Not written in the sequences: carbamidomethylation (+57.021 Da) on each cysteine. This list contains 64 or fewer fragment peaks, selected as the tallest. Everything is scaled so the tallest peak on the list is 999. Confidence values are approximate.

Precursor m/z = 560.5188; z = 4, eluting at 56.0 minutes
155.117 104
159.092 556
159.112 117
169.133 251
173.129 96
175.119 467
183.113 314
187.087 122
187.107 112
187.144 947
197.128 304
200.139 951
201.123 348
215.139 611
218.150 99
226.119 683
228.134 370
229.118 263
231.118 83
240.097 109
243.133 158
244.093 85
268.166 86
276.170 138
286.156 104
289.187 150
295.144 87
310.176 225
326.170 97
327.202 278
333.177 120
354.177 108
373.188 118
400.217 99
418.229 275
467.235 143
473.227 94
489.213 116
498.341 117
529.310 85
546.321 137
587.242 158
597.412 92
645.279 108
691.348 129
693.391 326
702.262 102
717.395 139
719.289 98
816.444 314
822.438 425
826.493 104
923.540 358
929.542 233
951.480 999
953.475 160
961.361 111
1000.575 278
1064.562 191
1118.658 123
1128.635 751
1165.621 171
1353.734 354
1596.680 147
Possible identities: {"MDKNNDDQITLEEFKEAAK": 0.99}
Molecular formula: C94H151N25O36S; Monoisotopic mass: 2238.0474 Da; Mass error: -0.6 ppm; Bonds covered: 11 of 18; Precursor neutral mass: 2238.046 Da
Ions assigned: 200.139 [y2-H2O], 201.123 [y2-NH3], 218.150 [y2], 289.187 [y3], 400.217 [y4-H2O], 418.229 [y4], 467.235 [y8-H2O²⁺], 473.227 [internal TLEE], 489.213 [b4], 546.321 [y5], 693.391 [y6], 822.438 [y7], 951.480 [y8], 961.361 [b8], 1064.562 [y9], 1165.621 [y10]

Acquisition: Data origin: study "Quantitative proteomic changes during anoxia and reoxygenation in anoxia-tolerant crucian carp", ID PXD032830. Experimental condition: organism: Carassius carassius. Enzyme used for proteolysis: trypsin. The instrument in this experiment was Q Exactive.